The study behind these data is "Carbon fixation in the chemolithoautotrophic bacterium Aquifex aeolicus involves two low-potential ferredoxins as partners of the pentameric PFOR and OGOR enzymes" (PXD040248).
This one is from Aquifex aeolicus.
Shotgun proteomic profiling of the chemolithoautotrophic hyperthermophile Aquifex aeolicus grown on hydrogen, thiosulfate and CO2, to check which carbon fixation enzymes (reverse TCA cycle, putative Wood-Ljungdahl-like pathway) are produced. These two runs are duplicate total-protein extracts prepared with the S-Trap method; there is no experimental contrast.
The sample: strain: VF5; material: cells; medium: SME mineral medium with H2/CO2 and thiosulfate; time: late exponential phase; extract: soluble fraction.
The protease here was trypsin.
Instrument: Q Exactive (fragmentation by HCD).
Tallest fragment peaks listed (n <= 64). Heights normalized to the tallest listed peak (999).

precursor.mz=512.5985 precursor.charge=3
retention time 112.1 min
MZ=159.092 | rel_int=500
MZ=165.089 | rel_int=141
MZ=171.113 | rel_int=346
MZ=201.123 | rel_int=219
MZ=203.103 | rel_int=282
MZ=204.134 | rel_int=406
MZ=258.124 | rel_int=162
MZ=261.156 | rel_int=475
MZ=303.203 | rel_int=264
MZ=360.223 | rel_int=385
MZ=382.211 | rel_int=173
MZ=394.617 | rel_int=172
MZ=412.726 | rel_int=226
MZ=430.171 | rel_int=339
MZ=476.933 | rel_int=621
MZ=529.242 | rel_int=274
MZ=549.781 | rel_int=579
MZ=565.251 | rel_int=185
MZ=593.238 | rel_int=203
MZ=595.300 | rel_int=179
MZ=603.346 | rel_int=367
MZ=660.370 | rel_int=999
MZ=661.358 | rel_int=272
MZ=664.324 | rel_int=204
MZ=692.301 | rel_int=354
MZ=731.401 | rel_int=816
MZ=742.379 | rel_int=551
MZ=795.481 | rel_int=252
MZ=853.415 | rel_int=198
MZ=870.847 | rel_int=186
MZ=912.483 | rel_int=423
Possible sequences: {"VGDWAYIAGGSVVNK": 0.99}
Monoisotopic mass: 1534.7780 Da; Mass error: -2.8 ppm; Protein: Bifunctional protein GlmU (glmU, O66863); Residues: 422-436; Protein's organism: Aquifex aeolicus; Precursor neutral mass: 1534.774 Da; Order not fixed by the main ion series: V1-A5, G10-V12, N14-K15
What each peak is: 159.092 [W immonium]; 261.156 [y2]; 360.223 [y3]; 430.171 [GDWA internal]; 529.242 [b5]; 603.346 [y6]; 660.370 [y7]; 692.301 [b6]; 731.401 [y8]